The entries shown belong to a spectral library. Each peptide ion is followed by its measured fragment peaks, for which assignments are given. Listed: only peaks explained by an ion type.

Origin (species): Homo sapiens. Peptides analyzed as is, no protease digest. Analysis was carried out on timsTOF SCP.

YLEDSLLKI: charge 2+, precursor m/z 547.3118
249.163 16 a2+
260.200 4 y2+
277.156 13 b2+
373.284 6 y3+
445.201 4 int LEDS
521.222 5 b4+
538.308 5 precursor-H2O++
573.396 8 y5+
688.428 30 y6+
693.345 4 a6+
721.344 7 b6+
799.462 10 y7-H2O+
817.472 100 y7+
834.429 11 b7+
930.558 24 y8+
Conf.: confident

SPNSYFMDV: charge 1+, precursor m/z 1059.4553
299.138 13 b3+
364.160 20 y3+
365.150 8 int NSY
368.159 36 b4-H2O+
386.170 52 b4+
462.198 20 int PNSY
511.222 11 y4+
512.211 18 int NSYF
521.237 72 a5+
531.222 100 b5-H2O+
549.233 70 b5+
557.208 11 int YFMD
609.279 18 int PNSYF
668.302 54 a6+
678.291 59 b6-H2O+
696.298 87 b6+
799.346 11 a7+
809.336 13 b7-H2O+
827.337 30 b7+
942.375 58 b8+
1041.442 16 precursor-H2O+
Conf.: confident